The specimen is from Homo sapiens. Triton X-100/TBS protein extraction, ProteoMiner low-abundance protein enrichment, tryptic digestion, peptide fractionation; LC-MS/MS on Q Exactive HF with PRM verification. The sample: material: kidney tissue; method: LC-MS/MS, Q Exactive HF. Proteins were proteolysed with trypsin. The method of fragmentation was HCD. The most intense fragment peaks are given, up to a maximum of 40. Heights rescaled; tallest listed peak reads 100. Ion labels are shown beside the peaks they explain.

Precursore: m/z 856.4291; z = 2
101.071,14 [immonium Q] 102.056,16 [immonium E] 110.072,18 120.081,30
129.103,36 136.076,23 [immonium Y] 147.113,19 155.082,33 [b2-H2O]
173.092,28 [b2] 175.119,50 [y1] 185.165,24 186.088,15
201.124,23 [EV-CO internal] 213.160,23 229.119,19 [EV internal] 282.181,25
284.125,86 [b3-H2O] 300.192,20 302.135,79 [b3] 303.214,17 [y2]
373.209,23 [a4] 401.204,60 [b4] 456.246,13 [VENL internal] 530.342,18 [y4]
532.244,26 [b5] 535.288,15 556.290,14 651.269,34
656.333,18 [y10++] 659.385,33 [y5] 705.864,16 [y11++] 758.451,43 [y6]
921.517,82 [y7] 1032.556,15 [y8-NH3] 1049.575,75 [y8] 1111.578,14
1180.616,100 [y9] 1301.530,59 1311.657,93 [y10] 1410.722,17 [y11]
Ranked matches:
- ATEVMMQYVENLKR (high, 99%)
Chemical formula: C73H122N20O23S2 | Calculated monoisotopic mass: 1710.8433 Da | Precursor mass error: +0.2 ppm | Intensity explained: 75% | Bonds covered: 11 of 13 | Protein's organism: Homo sapiens | Measured neutral mass: 1710.844 Da